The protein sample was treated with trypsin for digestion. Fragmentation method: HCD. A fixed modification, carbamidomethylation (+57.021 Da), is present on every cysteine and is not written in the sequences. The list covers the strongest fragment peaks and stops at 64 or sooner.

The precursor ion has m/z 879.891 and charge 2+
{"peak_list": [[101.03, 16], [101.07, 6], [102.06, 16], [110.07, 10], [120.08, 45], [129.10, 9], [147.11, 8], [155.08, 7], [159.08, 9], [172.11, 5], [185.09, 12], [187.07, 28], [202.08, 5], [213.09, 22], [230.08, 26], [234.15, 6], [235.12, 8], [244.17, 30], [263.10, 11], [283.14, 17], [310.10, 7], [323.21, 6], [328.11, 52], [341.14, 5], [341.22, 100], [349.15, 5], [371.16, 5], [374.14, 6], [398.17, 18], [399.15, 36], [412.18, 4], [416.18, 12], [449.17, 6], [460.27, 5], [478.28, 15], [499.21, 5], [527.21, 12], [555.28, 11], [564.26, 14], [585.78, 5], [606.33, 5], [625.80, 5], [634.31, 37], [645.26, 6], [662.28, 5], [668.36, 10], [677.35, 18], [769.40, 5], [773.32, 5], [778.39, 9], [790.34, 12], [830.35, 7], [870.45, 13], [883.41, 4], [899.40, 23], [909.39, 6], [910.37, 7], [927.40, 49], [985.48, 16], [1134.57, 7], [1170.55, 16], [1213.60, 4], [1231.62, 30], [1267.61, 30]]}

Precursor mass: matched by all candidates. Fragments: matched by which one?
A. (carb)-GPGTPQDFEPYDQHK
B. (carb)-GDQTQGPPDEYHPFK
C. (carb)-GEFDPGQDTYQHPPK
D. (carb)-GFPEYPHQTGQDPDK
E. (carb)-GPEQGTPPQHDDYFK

C, (carb)-GEFDPGQDTYQHPPK. Matches among the b and y ions: 2 for A, 2 for B, 14 for C, 2 for D and 2 for E.

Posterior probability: 0.99
Peaks accounted for: 147.11 y1+, 244.17 y2+, 341.22 y3+, 478.28 y4+, 606.33 y5+, 769.40 y6+, 870.45 y7+, 985.48 y8+, 1170.55 y10+, 585.78 y10++, 1267.61 y11+, 634.31 y11++, 101.03 b1+, 230.08 b2+, 129.10 y1-H2O+, 323.21 y3-H2O+, 460.27 y4-H2O+, 625.80 y11-NH3++, 202.08 a2+, 349.15 a3+, 155.08 int(PG), 185.09 int(DP-CO), 213.09 int(DP), 235.12 int(HP), 263.10 int(FD), 283.14 int(PGQ), 398.17 int(DPGQ), 499.21 int(PGQDT), 662.28 int(PGQDTY), 101.07 imm Q, 102.06 imm E, 110.07 imm H, 120.08 imm F